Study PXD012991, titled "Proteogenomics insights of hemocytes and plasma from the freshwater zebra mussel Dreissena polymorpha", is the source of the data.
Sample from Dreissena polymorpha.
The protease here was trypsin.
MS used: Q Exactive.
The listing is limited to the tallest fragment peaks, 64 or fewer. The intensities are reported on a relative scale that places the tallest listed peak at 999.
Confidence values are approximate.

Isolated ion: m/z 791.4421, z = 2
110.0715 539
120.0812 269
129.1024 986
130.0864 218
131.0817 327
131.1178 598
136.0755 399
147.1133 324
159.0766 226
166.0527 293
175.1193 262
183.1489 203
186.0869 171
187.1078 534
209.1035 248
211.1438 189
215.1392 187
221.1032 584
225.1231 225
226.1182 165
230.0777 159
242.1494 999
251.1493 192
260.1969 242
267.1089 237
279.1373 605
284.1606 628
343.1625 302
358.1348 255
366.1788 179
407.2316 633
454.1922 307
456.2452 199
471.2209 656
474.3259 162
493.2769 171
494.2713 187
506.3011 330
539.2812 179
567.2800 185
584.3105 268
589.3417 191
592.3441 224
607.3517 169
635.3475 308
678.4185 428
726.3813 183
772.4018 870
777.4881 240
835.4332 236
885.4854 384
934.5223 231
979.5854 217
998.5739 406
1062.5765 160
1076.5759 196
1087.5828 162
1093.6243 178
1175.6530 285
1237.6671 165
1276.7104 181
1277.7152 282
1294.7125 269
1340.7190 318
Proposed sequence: IQNDILIHEVKLM(ox)
Estimated confidence: 0.90
Mods: oxidation on M13; Formula: C70H120N18O21S; Mass error: +6.3 ppm; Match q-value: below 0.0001; Protein match: Galectin (DPMN_087444, A0A9D4KST6); Residues: 134-146; Species: Dreissena polymorpha; Precursor neutral mass: 1580.870 Da; Stretches of unproven order: I1-Q2, N3-D4
Peak annotations: y1 = 166.0527, y2 = 279.1373, y3 = 407.2316, y4 = 506.3011, y5 = 635.3475, y6 = 772.4018, y7 = 885.4854, y8 = 998.5739, y11 = 1340.7190, b2 = 242.1494, b4 = 471.2209, b5 = 584.3105, b9 = 1076.5759, b10 = 1175.6530, y2-CH4SO = 215.1392, y12-NH3²⁺ = 726.3813, b2-NH3 = 225.1231, b4-NH3 = 454.1922, b5-NH3 = 567.2800, int. ND = 230.0777, int. IH = 251.1493, int. HE = 267.1089, int. NDI = 343.1625, int. QND = 358.1348, int. HEV = 366.1788, int. NDIL = 456.2452, int. LIHE = 493.2769, int. HEVK = 494.2713, H immonium = 110.0715